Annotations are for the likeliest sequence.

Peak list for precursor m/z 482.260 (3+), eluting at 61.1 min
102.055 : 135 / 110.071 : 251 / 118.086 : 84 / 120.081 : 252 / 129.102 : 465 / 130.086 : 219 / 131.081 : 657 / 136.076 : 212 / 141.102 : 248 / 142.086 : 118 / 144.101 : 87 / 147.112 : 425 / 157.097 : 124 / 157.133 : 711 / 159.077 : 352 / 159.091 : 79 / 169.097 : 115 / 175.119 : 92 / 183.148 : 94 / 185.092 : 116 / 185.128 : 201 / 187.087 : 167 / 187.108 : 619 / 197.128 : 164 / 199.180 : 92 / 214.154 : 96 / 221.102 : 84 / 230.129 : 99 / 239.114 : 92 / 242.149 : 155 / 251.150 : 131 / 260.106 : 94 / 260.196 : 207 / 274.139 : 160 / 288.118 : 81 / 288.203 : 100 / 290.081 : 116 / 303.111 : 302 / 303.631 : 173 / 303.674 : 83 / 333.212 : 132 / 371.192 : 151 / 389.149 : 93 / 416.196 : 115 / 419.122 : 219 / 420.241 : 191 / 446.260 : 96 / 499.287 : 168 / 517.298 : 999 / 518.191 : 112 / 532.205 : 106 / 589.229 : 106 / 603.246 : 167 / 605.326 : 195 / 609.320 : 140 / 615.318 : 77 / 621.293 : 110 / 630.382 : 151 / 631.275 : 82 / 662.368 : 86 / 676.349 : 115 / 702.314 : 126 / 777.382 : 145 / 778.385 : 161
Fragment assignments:
147.11  y1 +K
333.21  y2 +K[Carboxymethyl]
420.24  y3 +S
517.30  y4 +P
630.38  y5 +I
260.11  b2 +VC[Carbamidomethyl]
389.15  b3 +E
518.19  b4 +E
631.28  b5 +I
702.31  b6 +A
129.10  y1-H2O
130.09  y1-NH3
499.29  y4-H2O
371.19  internal PSK[Carboxymethyl]
419.12  internal C[Carbamidomethyl]EE
532.21  internal C[Carbamidomethyl]EEI
102.06  imm. E
Leading candidate: VC[Carbamidomethyl]EEIAIIPSK[Carboxymethyl]K
Certainty: 0.75
Observed mass: 1443.758 Da

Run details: Species in the dataset: Caenorhabditis elegans and Homo sapiens. Proteolytic enzyme: trypsin. How were the spectra acquired? On Q Exactive HF, using HCD.